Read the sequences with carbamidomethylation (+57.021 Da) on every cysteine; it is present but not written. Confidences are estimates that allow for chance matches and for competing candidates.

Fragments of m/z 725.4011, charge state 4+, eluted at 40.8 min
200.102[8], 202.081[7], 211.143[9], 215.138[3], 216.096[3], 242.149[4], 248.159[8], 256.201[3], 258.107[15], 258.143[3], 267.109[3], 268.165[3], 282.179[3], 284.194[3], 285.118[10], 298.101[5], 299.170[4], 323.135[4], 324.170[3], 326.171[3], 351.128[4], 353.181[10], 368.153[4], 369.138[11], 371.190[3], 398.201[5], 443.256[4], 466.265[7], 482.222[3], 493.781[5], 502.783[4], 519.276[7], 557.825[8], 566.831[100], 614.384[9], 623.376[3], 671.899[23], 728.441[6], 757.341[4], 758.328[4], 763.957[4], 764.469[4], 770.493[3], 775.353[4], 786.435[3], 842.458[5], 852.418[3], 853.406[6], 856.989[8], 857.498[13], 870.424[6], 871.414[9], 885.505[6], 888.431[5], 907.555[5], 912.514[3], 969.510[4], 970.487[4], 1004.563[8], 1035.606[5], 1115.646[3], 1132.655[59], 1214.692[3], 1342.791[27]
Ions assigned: [(248.16, "y2+"), (614.38, "y6+"), (770.49, "y7+"), (907.56, "y8+"), (1035.61, "y10+"), (1132.66, "y11+"), (566.83, "y11++"), (623.38, "y12++"), (1342.79, "y13+"), (671.90, "y13++"), (728.44, "y14++"), (763.96, "y15++"), (856.99, "y17++"), (202.08, "b2+"), (775.35, "b8+"), (888.43, "b9+"), (1115.65, "y11-NH3+"), (557.83, "y11-H2O++"), (912.51, "y18-NH3++"), (285.12, "b3-H2O+"), (398.20, "b4-H2O+"), (757.34, "b8-H2O+"), (758.33, "b8-NH3+"), (870.42, "b9-H2O+"), (871.41, "b9-NH3+"), (969.51, "b10-H2O+"), (970.49, "b10-NH3+"), (200.10, "internal AQ"), (211.14, "internal LP"), (215.14, "internal TL"), (216.10, "internal NT"), (258.11, "internal GEA"), (258.14, "internal SGL"), (268.17, "internal IPG"), (282.18, "internal ALP"), (284.19, "internal LVA"), (299.17, "internal VAQ"), (371.19, "internal GEAL"), (519.28, "internal PGAHR")]
Match: NSTLNTSGLVAQGEALPIPGAHRPGLVTK (firm)
Molecular formula: C126H212N38O40 | Calculated monoisotopic mass: 2897.5723 Da | Precursor error: +1.0 ppm | Backbone bonds with an ion: 14 of 28 | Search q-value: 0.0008 | Cleavage: one end was not made by the enzyme

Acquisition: Digested with trypsin. How were the ions fragmented? By HCD.